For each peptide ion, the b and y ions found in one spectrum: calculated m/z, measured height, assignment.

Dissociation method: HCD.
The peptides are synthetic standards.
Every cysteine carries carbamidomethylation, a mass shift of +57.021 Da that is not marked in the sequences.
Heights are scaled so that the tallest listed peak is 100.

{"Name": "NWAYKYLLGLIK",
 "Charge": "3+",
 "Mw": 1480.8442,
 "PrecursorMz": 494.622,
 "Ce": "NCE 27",
 "mz_array": [147.1128, 260.1969, 272.1969, 301.1295, 372.1666, 373.2809, 410.2706, 430.3024, 474.3181, 535.2300, 543.3865, 555.8497, 591.3683, 656.4705, 684.4079, 819.5339, 826.3882, 939.4723, 947.6288, 1110.6921],
 "intensity_array": [10, 8, 4, 18, 7, 3, 1, 35, 18, 2, 34, 24, 100, 16, 15, 28, 5, 3, 6, 2],
 "ann": ["y1", "y2", "y5(2+)", "b2", "b3", "y3", "y7(2+)", "y4", "y8(2+)", "b4", "y5", "y9(2+)", "y10(2+)", "y6", "y11(2+)", "y7", "b6", "b7", "y8", "y9"]}

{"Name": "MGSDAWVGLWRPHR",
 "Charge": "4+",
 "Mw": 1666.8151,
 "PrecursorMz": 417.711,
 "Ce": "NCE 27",
 "mz_array": [175.1190, 205.1190, 376.2092, 391.1282, 409.2306, 432.7512, 461.2619, 462.1653, 510.7961, 603.8358, 639.3544, 648.2446, 696.8678],
 "intensity_array": [11, 7, 8, 4, 5, 5, 100, 5, 39, 6, 2, 7, 2],
 "ann": ["y1", "y3(2+)", "y5(2+)", "b4", "y3", "y6(2+)", "y7(2+)", "b5", "y8(2+)", "y9(2+)", "y10(2+)", "b6", "y11(2+)"]}

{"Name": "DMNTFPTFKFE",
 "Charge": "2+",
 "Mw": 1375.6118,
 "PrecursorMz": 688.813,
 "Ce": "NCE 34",
 "mz_array": [148.0604, 247.0747, 295.1288, 361.1176, 384.7000, 423.2238, 462.1653, 570.2922, 609.2337, 671.3399, 768.3926, 915.4611, 1016.5088, 1130.5516, 1229.5659],
 "intensity_array": [61, 36, 24, 25, 10, 45, 34, 19, 4, 10, 100, 23, 5, 5, 2],
 "ann": ["y1", "b2", "y2", "b3", "y6(2+)", "y3", "b4", "y4", "b5", "y5", "y6", "y7", "y8", "y9", "b10"]}

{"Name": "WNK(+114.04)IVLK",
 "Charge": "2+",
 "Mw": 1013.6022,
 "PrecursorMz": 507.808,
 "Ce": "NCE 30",
 "mz_array": [147.1128, 260.1969, 301.1295, 357.7473, 359.2653, 378.2136, 414.7687, 472.3493, 543.2674, 656.3514, 714.4872, 755.4199, 828.5302, 868.5040],
 "intensity_array": [95, 83, 15, 2, 44, 5, 3, 43, 17, 12, 73, 17, 100, 12],
 "ann": ["y1", "y2", "b2", "y5(2+)", "y3", "b5(2+)", "y6(2+)", "y4", "b3", "b4", "y5", "b5", "y6", "b6"]}

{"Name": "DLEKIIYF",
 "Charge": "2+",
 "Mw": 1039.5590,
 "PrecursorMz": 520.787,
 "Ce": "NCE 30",
 "mz_array": [166.0863, 229.1183, 329.1496, 358.1609, 486.2558, 599.3399, 683.4127, 712.4240, 812.4553, 875.4873],
 "intensity_array": [100, 21, 56, 10, 15, 58, 10, 69, 21, 19],
 "ann": ["y1", "b2", "y2", "b3", "b4", "b5", "y5", "b6", "y6", "b7"]}

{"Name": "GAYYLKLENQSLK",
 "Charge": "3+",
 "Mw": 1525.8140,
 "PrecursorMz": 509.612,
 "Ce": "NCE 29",
 "mz_array": [129.0659, 147.1128, 260.1969, 292.1292, 347.2289, 455.1925, 475.2875, 480.2797, 536.8217, 589.3304, 618.3533, 699.8850, 718.3730, 831.4570, 959.5520, 1072.6361],
 "intensity_array": [22, 12, 4, 12, 5, 1, 3, 40, 73, 10, 100, 84, 12, 24, 12, 4],
 "ann": ["b2", "y1", "y2", "b3", "y3", "b4", "y4", "y8(2+)", "y9(2+)", "y5", "y10(2+)", "y11(2+)", "y6", "y7", "y8", "y9"]}

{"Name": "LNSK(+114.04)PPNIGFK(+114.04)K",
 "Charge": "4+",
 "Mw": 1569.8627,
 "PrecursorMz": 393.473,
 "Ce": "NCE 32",
 "mz_array": [147.1128, 228.1343, 268.6632, 279.1557, 315.1663, 389.2507, 459.2638, 507.7902, 536.3191, 557.3042, 593.3406, 654.3569, 672.3751, 706.4246, 751.4097, 820.4676, 917.5203, 1014.5731],
 "intensity_array": [31, 52, 5, 8, 15, 47, 31, 61, 85, 8, 100, 4, 11, 33, 2, 25, 26, 10],
 "ann": ["y1", "b2", "y3(2+)", "b4(2+)", "b3", "y2", "y7(2+)", "y8(2+)", "y3", "b4", "y4", "b5", "y10(2+)", "y5", "b6", "y6", "y7", "y8"]}

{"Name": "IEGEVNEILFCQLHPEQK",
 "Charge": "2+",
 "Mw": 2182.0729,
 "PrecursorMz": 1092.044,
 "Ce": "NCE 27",
 "mz_array": [147.1128, 243.1339, 275.1714, 300.1554, 404.2140, 429.1980, 501.2667, 528.2664, 638.3256, 642.3093, 751.4097, 771.3519, 828.4141, 877.9484, 879.4683, 884.4360, 942.4697, 970.9803, 997.5201, 1018.9910, 1035.5017, 1039.4989, 1144.5885, 1186.5674, 1299.6514, 1304.6191, 1412.7355, 1432.6777, 1541.7781, 1545.7617, 1655.8210, 1682.8207, 1754.8894, 1908.9160, 1940.9535],
 "intensity_array": [2, 10, 9, 4, 2, 14, 100, 9, 27, 9, 9, 24, 12, 17, 11, 25, 4, 33, 15, 5, 9, 34, 7, 57, 75, 2, 25, 4, 11, 7, 34, 36, 4, 6, 3],
 "ann": ["y1", "b2", "y2", "b3", "y3", "b4", "y4", "b5", "y5", "b6", "y6", "b7", "y13(2+)", "y14(2+)", "y7", "b8", "y15(2+)", "y16(2+)", "b9", "b17(2+)", "y17(2+)", "y8", "b10", "y9", "y10", "b11", "y11", "b12", "y12", "b13", "y13", "b14", "y14", "b16", "y16"]}

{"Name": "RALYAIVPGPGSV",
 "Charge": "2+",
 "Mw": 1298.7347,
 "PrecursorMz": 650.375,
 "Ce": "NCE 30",
 "mz_array": [118.0863, 205.1183, 341.2296, 359.1925, 416.2140, 504.2929, 513.2667, 575.3300, 612.3351, 688.4141, 787.4825, 884.5353, 941.5567, 1095.6310],
 "intensity_array": [2, 5, 1, 30, 9, 1, 95, 4, 9, 21, 100, 2, 14, 3],
 "ann": ["y1", "y2", "b3", "y4", "y5", "b4", "y6", "b5", "y7", "b6", "b7", "b8", "b9", "b11"]}